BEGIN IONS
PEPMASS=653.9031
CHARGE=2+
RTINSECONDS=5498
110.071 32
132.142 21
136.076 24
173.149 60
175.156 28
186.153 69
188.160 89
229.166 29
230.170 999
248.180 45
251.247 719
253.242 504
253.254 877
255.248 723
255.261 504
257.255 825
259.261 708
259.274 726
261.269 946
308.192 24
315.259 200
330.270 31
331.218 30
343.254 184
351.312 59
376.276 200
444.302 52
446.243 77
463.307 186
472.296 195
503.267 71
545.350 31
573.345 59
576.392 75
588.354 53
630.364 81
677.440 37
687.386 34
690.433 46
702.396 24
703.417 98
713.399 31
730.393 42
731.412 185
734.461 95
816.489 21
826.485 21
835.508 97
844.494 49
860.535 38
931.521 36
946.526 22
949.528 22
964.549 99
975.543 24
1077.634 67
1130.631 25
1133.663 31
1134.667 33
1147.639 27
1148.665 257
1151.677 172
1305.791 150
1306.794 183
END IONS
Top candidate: (tmt)-LETGTISK(tmt)
Estimated confidence: 0.99
PTMs: a TMT 6/10/11-plex tag on the N-terminus and a TMT 6/10/11-plex tag on K8 | Theoretical neutral mass: 1305.7910 Da | Precursor error: +0.5 ppm | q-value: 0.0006 | Taxon: Mytilus galloprovincialis | Measured neutral mass: 1305.792 Da
What each peak is: intact tag (230.17), a1 (315.26), b1 (343.25), y1 (376.28), a2 (444.30), y2 (463.31), b2 (472.30), a3 (545.35), b3 (573.35), y3 (576.39), b4 (630.36), y4 (677.44), a5 (703.42), b5-H2O (713.40), b5 (731.41), y5 (734.46), b6-H2O (826.49), y6 (835.51), b6 (844.49), b7 (931.52), y7 (964.55), p (1306.79)
Further peaks fit a co-eluting peptide: (tmt)-TDGINSLK(tmt)/2 at m/z 653.39, with b2 (446.24), b3 (503.27), y4 (690.43), b5 (730.39), y6 (860.54)

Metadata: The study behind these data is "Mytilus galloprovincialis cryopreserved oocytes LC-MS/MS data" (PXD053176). In terms of species, the sample is from Mytilus galloprovincialis. The sample: material: oocytes; multiplexed conditions: seawater control, DMSO 1.5 M, ethylene glycol 1.5 M, each cryoprotectant with flash freezing or monitored slow freezing; fraction: 5. The protease used was trypsin. MS/MS acquired on LTQ Orbitrap Elite.